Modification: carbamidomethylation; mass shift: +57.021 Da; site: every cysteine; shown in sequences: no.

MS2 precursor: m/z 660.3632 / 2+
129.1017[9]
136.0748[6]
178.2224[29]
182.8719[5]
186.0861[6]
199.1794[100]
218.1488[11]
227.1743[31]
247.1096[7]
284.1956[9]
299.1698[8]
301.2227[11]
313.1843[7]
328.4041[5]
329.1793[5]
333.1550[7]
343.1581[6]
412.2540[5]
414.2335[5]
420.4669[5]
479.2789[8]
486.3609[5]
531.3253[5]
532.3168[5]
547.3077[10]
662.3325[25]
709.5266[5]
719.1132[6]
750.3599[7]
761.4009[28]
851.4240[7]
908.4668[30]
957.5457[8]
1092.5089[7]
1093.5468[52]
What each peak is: y2 +AK 218.1488, y5 +SLE 547.3077, y6 +D 662.3325, y7 +V 761.4009, y8 +F 908.4668, y10 +GQ 1093.5468, b2 +LL 227.1743, b3 +G 284.1956, b4 +Q 412.2540, y1-18 129.1017, y3-18 329.1793, a2 199.1794, int. GQ 186.0861, int. LGQ 299.1698, int. GQF 333.1550
Best hit: LLGQFVDSLEAK, probability 0.99
Modifications: none
Monoisotopic mass: 1318.7133 Da
Backbone bonds with an ion: 7 of 11
Precursor neutral mass: 1318.712 Da
Residues the ladder does not order: S8-E10, A11-K12

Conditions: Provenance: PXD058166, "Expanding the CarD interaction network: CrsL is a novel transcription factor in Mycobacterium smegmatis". Species: Mycolicibacterium smegmatis. The sample: material: cells; genotype: CarD-FLAG; treatment: anhydrotetracycline induction; dose: 1 ng/mL anhydrotetracycline; time: stationary phase (24 h); medium: Middlebrook 7H9 with 0.2% glycerol and 0.05% Tween 80; extract: anti-FLAG immunoprecipitation eluate. Proteins were proteolysed with trypsin. The instrument was Orbitrap Fusion Lumos, and the fragmentation method was HCD.